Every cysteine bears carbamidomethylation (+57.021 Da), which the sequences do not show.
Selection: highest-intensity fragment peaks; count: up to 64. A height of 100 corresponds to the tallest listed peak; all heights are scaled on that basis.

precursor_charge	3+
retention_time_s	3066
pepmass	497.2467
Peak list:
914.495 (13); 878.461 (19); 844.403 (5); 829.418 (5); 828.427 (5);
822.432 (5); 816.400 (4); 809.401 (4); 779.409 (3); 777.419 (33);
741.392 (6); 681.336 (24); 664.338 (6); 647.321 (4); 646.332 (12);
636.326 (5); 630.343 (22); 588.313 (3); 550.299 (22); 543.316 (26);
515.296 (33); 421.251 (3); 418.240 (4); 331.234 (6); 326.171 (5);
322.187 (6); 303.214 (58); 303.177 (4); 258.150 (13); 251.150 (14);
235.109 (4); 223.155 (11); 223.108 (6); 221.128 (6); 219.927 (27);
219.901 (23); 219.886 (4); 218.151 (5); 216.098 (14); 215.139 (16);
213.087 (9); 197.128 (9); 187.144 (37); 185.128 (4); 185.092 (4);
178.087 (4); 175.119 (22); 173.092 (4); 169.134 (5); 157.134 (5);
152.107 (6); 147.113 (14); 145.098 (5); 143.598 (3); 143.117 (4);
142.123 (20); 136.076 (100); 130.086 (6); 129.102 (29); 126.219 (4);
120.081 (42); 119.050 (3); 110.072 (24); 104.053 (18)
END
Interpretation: HLALDMYMPDKR
Probability correct: 99%
Molecular formula: C65H104N18O18S2
Precursor mass error: -2.3 ppm
Matched intensity: 45%
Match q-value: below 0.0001
Residues the ladder does not order: H1-L2, L4-D5
Identified fragments: 104.053 -> immonium M; 110.072 -> immonium H; 136.076 -> immonium Y; 143.598 -> y2-17^2+; 157.134 -> internal LA-28; 175.119 -> y1; 185.092 -> internal PD-28; 185.128 -> internal LA; 213.087 -> internal PD; 223.155 -> a2; 251.150 -> b2; 258.150 -> y4^2+; 303.214 -> y2; 322.187 -> b3; 418.240 -> y3; 515.296 -> y4; 550.299 -> b5; 646.332 -> y5; 681.336 -> b6; 809.401 -> y6; 844.403 -> b7

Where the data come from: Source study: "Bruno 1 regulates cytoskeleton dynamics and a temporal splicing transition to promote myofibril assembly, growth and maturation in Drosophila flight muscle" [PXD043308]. Taxon: Drosophila melanogaster. Sample conditions: material: flight muscle. The enzyme used for digestion was trypsin. Instrument: Q Exactive HF (fragmentation by HCD).